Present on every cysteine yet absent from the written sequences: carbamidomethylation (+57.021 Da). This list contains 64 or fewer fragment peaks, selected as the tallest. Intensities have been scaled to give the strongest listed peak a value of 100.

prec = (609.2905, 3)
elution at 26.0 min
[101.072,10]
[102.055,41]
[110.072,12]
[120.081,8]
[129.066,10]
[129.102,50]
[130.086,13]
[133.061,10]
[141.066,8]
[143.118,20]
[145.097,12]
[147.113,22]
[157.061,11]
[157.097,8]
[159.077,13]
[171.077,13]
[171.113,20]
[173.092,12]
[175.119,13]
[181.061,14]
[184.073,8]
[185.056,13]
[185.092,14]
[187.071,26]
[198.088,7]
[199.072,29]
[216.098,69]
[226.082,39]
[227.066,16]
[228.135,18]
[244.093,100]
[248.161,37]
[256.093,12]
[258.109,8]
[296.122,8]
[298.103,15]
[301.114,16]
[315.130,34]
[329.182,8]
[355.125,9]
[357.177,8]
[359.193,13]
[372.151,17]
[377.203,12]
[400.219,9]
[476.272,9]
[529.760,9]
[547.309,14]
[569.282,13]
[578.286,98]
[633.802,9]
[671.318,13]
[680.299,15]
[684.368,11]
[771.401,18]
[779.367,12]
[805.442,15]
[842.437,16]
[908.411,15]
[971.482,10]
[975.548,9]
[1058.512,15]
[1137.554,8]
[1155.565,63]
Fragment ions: y1 = 147.11; y2 = 248.16; y3 = 377.20; y4 = 476.27; y5 = 547.31; y6 = 684.37; y7 = 771.40; y8 = 842.44; y9 = 971.48; y10 = 1058.51; y10^2 = 529.76; y11 = 1155.57; y11^2 = 578.29; y13^2 = 671.32; b2 = 244.09; b3 = 315.13; b4 = 372.15; y1-18 = 129.10; y1-17 = 130.09; y3-18 = 359.19; y11-18 = 1137.55; y11-18^2 = 569.28; y12-18^2 = 633.80; b2-18 = 226.08; b2-17 = 227.07; b3-17 = 298.10; b4-17 = 355.13; a2 = 216.10; internal AG-28 = 101.07; internal AG = 129.07; internal AS-18 = 141.07; internal GL-28 = 143.12; internal PS-28 = 157.10; internal AS = 159.08; internal GL = 171.11; internal PS = 185.09; internal GE = 187.07; internal GLG = 228.14; internal EAG = 258.11; internal GLGE = 357.18; imm(E) = 102.06; imm(H) = 110.07
Sequence: NEAGLGEPSEASHAVETK
Probability: 99%
Modified residues: none
Chemical formula: C75H120N22O31
Mass error: +0.4 ppm
Intensity explained: 78%
Cleavages seen: 15 of 17
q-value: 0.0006

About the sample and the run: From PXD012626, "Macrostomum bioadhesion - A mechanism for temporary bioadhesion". Sample organism: Macrostomum lignano. The study identifies the proteins behind temporary adhesion in the flatworm Macrostomum lignano. Adhesive footprints from intact and tail-amputated worms, deglycosylated tail tissue, and lectin PNA pull-downs with blocked-lectin controls were analysed by LC-MS/MS after digestion with different proteases. Sample conditions: strain: DV1. The proteins had been digested by trypsin. The mass spectrometer used was Q Exactive, with HCD as the fragmentation method.